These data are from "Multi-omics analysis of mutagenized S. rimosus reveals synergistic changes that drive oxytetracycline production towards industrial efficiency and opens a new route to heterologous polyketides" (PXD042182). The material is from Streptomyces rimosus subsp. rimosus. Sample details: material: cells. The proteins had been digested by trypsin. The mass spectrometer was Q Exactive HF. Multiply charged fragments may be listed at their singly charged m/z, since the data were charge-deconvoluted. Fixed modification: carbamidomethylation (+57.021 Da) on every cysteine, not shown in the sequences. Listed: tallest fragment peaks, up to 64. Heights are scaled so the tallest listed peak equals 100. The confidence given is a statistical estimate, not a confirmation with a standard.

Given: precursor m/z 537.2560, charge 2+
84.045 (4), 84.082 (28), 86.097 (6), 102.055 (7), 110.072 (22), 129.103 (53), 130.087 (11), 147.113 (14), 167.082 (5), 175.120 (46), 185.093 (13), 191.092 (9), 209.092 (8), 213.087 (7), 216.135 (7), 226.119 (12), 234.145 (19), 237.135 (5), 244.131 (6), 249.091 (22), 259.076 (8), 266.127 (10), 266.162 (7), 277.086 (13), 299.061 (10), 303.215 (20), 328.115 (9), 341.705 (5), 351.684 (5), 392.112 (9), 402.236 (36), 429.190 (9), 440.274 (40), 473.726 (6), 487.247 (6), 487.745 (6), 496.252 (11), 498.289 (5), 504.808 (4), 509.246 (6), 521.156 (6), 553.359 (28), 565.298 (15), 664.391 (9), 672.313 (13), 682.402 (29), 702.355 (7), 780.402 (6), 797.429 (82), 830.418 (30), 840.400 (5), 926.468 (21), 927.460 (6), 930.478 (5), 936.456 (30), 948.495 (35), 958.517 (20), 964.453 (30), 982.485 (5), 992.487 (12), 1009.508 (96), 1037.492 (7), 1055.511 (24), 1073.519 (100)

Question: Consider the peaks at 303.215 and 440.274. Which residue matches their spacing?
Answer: The difference is 137.059, which corresponds to histidine (H), residue mass 137.059.

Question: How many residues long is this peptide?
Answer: The peptide is 8 residues long.

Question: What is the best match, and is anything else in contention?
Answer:
1) M[+15.9949]EDELHKR (0.99)

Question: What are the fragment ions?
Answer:
m/z 84.045: E-H2O immonium
m/z 84.082: K-NH3 immonium
m/z 86.097: L/I immonium
m/z 102.055: E immonium
m/z 110.072: H immonium
m/z 175.120: y1
m/z 213.087: b2-CH4SO
m/z 249.091: a2
m/z 259.076: b2-H2O
m/z 277.086: b2
m/z 303.215: y2
m/z 328.115: b3-CH4SO
m/z 341.705: y5^2
m/z 392.112: b3
m/z 440.274: y3
m/z 521.156: b4
m/z 553.359: y4
m/z 664.391: y5-H2O
m/z 682.402: y5
m/z 780.402: y6-NH3
m/z 797.429: y6
m/z 926.468: y7

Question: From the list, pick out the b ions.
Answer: b2, b3 and b4.

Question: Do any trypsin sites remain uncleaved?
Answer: 1 (after K7).

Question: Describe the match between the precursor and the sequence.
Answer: +0.3 ppm, based on a calculated m/z of 537.2558.

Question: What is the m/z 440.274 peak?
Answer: The peak at m/z 440.274 comes from y3, that is, the last 3 residues (HKR), charge 1+.